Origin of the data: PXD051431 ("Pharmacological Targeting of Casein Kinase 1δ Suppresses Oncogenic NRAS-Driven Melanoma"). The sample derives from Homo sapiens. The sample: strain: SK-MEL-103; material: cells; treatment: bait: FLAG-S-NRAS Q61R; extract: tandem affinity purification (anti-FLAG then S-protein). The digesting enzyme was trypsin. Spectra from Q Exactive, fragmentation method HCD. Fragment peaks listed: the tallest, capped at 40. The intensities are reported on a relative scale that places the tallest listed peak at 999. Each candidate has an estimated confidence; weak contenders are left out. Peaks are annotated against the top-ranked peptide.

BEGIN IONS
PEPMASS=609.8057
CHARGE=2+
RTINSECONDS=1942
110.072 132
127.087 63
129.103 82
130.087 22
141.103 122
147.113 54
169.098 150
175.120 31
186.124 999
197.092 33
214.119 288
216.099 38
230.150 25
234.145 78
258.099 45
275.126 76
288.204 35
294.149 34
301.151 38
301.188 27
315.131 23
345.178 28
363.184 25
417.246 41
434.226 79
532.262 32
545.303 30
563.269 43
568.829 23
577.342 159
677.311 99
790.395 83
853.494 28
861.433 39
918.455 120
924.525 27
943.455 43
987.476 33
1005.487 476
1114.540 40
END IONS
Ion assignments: 147.113 -> y1 | 234.145 -> y2 | 434.226 -> y4 | 563.269 -> y5 | 677.311 -> y6 | 790.395 -> y7 | 861.433 -> y8 | 918.455 -> y9 | 1005.487 -> y10 | 214.119 -> b2 | 301.151 -> b3 | 129.103 -> y1-H2O | 130.087 -> y1-NH3 | 345.178 -> y3-H2O | 987.476 -> y10-H2O | 197.092 -> b2-NH3 | 186.124 -> a2 | 216.099 -> internal SGA | 315.131 -> internal NEA
Plausible peptides:
1) NVSGALNEAESK: 99%
PTMs: none
Error: +6.6 ppm
Explained intensity: 69%
Bonds covered: 9 of 11
Taxon: Homo sapiens
Precursor neutral mass: 1217.597 Da
Specificity: one end was not made by the enzyme
Residues the ladder does not order: N1-V2, A9-E10